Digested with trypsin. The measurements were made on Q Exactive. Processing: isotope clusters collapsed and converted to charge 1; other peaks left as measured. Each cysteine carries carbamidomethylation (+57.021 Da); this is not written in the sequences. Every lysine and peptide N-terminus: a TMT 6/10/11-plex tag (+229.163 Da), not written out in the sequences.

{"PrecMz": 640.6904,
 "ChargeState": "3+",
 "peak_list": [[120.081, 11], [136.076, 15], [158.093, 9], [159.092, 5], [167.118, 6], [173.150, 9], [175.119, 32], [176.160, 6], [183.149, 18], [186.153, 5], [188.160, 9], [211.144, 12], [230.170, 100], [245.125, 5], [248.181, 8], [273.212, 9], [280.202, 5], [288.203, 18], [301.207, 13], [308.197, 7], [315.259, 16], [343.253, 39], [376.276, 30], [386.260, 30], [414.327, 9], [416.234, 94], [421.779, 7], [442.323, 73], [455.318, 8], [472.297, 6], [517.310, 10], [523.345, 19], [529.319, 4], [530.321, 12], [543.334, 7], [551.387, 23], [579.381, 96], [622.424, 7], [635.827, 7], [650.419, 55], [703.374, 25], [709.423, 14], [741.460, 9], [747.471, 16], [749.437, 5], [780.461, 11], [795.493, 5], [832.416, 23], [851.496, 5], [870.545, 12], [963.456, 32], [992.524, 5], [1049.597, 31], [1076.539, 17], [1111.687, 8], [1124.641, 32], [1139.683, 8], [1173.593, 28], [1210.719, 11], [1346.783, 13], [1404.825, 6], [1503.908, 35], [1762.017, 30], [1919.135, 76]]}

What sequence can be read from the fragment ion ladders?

The precursor sits at m/z 640.6904 with charge 3+, so the neutral mass is 1919.049 Da.

The y-ion series, read from the C-terminus, with a start of 19.018 (water plus a proton):
y1 175.119: +156.101 = R
y 517.310: +342.191 = maybe R + W; order not shown
y 703.374: +186.064 = maybe W, or A + D, or E + G; order not shown
y 832.416: +129.042 = E
y 963.456: +131.040 = M
y 1076.539: +113.083 = L/I
y 1173.593: +97.054 = P
The gap from the last y ion to the whole peptide (MH+) is 746.46, which corresponds to maybe C(+57.02) + K(+229.16), after taking off the terminal +229.16; order not shown

From a start of one proton (1.007), the b ions read from the N-terminal end:
b1 343.253: +342.246 = L/I with the terminal +229.16
b2 442.323: +99.070 = V
b3 579.381: +137.058 = H
b4 650.419: +71.038 = A
b5 747.471: +97.052 = P

Partial sequence: LVHAPPLME(186.064 Da)(342.191 Da)R. L stands for leucine or isoleucine, which have the same mass.

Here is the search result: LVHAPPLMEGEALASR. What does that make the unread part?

GE accounts for the 186.064 gap (calc. 186.064).
ALAS accounts for the 342.191 gap (calc. 342.190).
Its calculated mass is 1919.050 Da, and the precursor gives 1919.049.

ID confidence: confident
Fragment matches: 158.093 -> y1-17; 175.119 -> y1; 230.170 -> tag ion; 245.125 -> y2-17; 308.197 -> int. PPL; 315.259 -> a1; 343.253 -> b1; 414.327 -> a2; 442.323 -> b2; 517.310 -> y5; 551.387 -> a3; 579.381 -> b3; 622.424 -> a4; 635.827 -> y12^2+; 650.419 -> b4; 703.374 -> y7; 747.471 -> b5; 832.416 -> y8; 963.456 -> y9; 1076.539 -> y10; 1173.593 -> y11